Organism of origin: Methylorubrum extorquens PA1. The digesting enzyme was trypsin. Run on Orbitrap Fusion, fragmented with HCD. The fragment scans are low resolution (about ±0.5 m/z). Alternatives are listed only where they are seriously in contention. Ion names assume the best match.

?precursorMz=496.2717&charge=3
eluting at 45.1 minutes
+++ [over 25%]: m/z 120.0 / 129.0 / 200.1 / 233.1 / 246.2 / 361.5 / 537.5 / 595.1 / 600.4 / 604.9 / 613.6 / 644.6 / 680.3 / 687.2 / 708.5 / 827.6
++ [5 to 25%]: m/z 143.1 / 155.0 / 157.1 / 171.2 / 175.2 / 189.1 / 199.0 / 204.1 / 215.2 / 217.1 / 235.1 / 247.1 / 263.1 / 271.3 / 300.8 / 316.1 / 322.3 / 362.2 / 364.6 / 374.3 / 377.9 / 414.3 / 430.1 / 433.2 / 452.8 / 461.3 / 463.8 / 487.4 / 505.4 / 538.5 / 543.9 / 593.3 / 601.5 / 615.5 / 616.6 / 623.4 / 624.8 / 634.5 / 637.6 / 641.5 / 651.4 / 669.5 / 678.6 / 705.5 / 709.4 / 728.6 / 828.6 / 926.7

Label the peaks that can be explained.
120.0 = immonium F; 129.0 = b2; 157.1 = y1-H2O; 175.2 = y1; 200.1 = b3; 300.8 = y6++; 463.8 = y9++; 537.5 = y10++; 595.1 = y11++; 600.4 = y6; 601.5 = y6 isotope; 644.6 = y12++; 680.3 = y13++; 708.5 = y14++; 728.6 = y7; 827.6 = y8; 828.6 = y8 isotope; 926.7 = y9

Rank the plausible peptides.
AGAVDFVVKPAGAER
Probability: 0.99

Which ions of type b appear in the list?
b2 and b3.

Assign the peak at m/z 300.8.
m/z 300.8 is y6++: the last 6 residues (PAGAER), charge 2+.

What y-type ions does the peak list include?
y1, y6, y7, y8, y9, y10, y11, y12, y13 and y14.

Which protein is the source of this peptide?
DNA-binding transcriptional regulator NtrC (TK0001_3040, A0A2N9AQS1), residues 97 to 111 (other genes whose proteins hold it: 2).